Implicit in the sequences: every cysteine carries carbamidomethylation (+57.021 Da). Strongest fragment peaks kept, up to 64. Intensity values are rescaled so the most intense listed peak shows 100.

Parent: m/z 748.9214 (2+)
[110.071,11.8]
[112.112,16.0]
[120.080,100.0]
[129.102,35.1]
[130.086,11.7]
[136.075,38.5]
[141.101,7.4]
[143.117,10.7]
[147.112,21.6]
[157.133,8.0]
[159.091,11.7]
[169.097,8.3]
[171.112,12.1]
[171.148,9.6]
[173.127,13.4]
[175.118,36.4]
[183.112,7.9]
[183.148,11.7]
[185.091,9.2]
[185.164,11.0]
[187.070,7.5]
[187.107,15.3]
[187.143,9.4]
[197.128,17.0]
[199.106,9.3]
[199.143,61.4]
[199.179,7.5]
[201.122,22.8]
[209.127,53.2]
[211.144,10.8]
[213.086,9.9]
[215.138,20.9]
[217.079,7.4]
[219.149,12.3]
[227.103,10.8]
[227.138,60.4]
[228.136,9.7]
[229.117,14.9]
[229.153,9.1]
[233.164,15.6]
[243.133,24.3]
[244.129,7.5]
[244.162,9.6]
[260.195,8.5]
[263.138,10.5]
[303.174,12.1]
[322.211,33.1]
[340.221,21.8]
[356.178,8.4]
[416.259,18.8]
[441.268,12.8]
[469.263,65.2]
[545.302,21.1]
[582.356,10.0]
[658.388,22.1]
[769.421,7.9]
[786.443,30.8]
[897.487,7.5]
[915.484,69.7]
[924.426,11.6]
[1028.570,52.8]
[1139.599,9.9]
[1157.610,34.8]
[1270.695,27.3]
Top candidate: (+26)-LSLEIEQLELQR, probability 0.90
Modified residues: an acetaldehyde adduct on the N-terminus; Monoisotopic mass: 1495.8246 Da; Explained intensity: 58%; Cleavages seen: 10 of 11; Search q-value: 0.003; Source protein: C4b-binding protein alpha chain (C4BPA, P04003); Species: Homo sapiens; Precursor neutral mass: 1495.828 Da
Fragment ions: y1 175.12; y2 303.17; y3 416.26; y4 545.30; y5 658.39; y6 786.44; y7 915.48; y8 1028.57; y9 1157.61; y10 1270.70; b2 227.14; b3 340.22; b4 469.26; y6-NH3 769.42; y9-H2O 1139.60; b2-H2O 209.13; b3-H2O 322.21; a1 112.11; a2 199.14; a4 441.27; int(SL-CO) 173.13; int(SL-H2O) 183.11; int(SL) 201.12; int(LE-CO) 215.14; int(LE) 243.13

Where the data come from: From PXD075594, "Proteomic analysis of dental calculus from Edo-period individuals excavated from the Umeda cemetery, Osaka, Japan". Organism of origin: Homo sapiens. Recorded for this sample: material: dental calculus (archaeological). Digestion was done with trypsin. Instrument: Q Exactive Plus (fragmentation by HCD).